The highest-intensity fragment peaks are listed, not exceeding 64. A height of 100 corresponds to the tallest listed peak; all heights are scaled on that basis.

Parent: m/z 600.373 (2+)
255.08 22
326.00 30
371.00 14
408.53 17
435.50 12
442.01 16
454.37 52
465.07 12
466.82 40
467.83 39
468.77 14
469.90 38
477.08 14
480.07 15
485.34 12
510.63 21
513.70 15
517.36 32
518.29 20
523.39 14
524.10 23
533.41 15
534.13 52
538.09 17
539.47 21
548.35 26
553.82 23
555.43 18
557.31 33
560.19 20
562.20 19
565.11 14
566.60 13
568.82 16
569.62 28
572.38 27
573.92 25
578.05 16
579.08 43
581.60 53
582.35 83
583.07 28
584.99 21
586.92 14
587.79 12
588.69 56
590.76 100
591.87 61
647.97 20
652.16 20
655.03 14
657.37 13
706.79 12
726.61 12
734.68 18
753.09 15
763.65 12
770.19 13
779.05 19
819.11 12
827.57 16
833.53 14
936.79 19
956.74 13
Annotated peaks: no assignments
What it could be: not identified
Neutral mass: 1198.731 Da

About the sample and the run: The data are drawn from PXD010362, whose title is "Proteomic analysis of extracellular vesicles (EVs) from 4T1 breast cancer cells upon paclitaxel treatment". The biological material was derived from Mus musculus. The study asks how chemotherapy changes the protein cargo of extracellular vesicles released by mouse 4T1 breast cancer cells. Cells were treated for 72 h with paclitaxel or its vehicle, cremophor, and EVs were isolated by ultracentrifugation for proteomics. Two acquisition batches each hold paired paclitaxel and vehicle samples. Recorded for this sample: strain: 4T1; material: extracellular vesicles; treatment: vehicle (cremophor); time: 72 h; medium: EV-depleted medium with 5% FBS. Which instrument? LTQ Orbitrap Elite. Fragment tolerance: 0.5 m/z.